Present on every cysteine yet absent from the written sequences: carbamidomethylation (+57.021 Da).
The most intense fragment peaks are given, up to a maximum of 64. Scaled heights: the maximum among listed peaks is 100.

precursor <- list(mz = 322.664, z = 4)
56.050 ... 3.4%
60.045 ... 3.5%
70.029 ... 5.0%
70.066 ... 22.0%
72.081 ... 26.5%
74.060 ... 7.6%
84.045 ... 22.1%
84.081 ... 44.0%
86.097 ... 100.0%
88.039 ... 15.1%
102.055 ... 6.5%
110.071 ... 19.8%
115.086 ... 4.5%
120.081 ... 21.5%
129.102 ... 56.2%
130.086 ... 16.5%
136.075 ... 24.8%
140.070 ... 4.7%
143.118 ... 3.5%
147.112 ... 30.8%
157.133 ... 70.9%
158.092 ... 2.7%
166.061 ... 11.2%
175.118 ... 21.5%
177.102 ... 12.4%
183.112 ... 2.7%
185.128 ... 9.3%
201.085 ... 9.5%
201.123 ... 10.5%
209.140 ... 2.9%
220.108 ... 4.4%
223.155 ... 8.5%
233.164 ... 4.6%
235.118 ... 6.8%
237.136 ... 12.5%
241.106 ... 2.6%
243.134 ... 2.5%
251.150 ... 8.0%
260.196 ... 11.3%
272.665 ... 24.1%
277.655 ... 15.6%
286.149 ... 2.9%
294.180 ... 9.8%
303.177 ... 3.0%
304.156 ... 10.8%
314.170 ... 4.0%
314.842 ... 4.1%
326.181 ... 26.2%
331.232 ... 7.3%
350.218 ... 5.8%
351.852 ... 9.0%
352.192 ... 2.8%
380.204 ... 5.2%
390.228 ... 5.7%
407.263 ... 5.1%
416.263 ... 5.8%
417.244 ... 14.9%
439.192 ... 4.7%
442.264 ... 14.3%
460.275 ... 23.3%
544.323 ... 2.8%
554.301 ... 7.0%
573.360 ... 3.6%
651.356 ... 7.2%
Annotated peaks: 175.12 y1 | 417.24 y3 | 554.30 y4 | 277.66 y4(2+) | 651.36 y5 | 326.18 y5(2+) | 390.23 y6(2+) | 314.84 y7(3+) | 158.09 y1-NH3 | 286.15 y2-H2O | 88.04 a1 | 70.07 immonium P | 74.06 immonium T | 84.05 immonium E-H2O | 84.08 immonium K-NH3 | 86.10 immonium L/I | 102.06 immonium E | 110.07 immonium H | 136.08 immonium Y
Hits:
#1 DETYKPHLER (prob. 0.99)
Modifications: none; Monoisotopic mass: 1286.6255 Da; Cleavages seen: 6 of 9; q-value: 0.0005; Precursor neutral mass: 1286.627 Da

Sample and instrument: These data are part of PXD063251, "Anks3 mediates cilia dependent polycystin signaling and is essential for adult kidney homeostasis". This one is from Mus musculus. Recorded for this sample: strain: Pkd1 flox/flox; Pax8rtTA; TetOCre; material: primary kidney cell culture; extract: anti-Anks3 immunoprecipitate, 75 kDa gel band. Enzymatic digestion was performed using trypsin. For these measurements the instrument was Q Exactive Plus.